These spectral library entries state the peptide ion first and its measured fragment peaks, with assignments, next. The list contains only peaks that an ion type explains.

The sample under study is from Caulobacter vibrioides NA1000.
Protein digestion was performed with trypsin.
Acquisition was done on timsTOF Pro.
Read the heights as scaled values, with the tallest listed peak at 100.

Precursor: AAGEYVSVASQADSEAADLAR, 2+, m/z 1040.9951
-----
(246.156, 13) = y2
(359.238, 19) = y3
(421.172, 12) = internal AGEY
(464.216, 28) = a5
(474.270, 38) = y4
(492.209, 53) = b5
(545.306, 31) = y5
(591.279, 100) = b6
(616.349, 33) = y6
(617.293, 16) = y12^2
(660.297, 64) = b7-H2O
(678.307, 30) = b7
(749.387, 17) = a8
(759.367, 86) = b8-H2O
(777.382, 50) = b8
(830.408, 15) = b9-H2O
(848.413, 48) = b9
(917.440, 27) = b10-H2O
(947.442, 38) = y9
(1018.485, 33) = y10
(1031.983, 14) = prec-H2O^2
(1032.492, 21) = prec-NH3^2
(1146.546, 18) = y11
(1233.575, 51) = y12
(1304.612, 21) = y13
(1490.712, 34) = y15
-----
Chance of being right: 99%

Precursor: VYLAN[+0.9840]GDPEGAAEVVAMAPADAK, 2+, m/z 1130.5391
-----
(263.138, 6) = b2
(376.223, 4) = b3
(447.255, 5) = b4
(501.267, 33) = y5
(572.303, 14) = y6
(734.334, 14) = b7
(763.880, 3) = y16^2
(774.381, 14) = y8
(873.453, 4) = y9
(999.476, 17) = y21^2
(1088.491, 3) = b11
(1101.552, 4) = y11
(1172.598, 5) = y12
(1300.656, 3) = y14
(1369.626, 2) = b14-H2O
(1884.856, 13) = y20
(2260.069, 100) = prec
-----
Chance of being right: 95%

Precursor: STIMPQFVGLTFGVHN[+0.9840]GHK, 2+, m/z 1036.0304
-----
(284.160, 7) = b3-H2O
(302.169, 5) = b3
(341.194, 2) = y3
(415.200, 1) = b4-H2O
(433.206, 3) = b4
(456.222, 7) = y4
(472.254, 3) = internal PQFV
(530.261, 2) = b5
(593.281, 5) = y5
(642.357, 1) = internal PQFVGL
(658.320, 1) = b6
(749.369, 2) = y7
(805.391, 5) = b7
(885.445, 9) = y16^2
(896.443, 1) = y8
(904.454, 4) = b8
(997.489, 4) = y9
(1027.026, 1) = prec-H2O^2
(1027.514, 1) = prec-NH3^2
(1028.016, 2) = prec-NH3^2 13C
(1167.592, 7) = y11
(1621.835, 2) = y15-NH3
(1638.844, 25) = y15
(2071.044, 100) = prec
-----
Chance of being right: 99%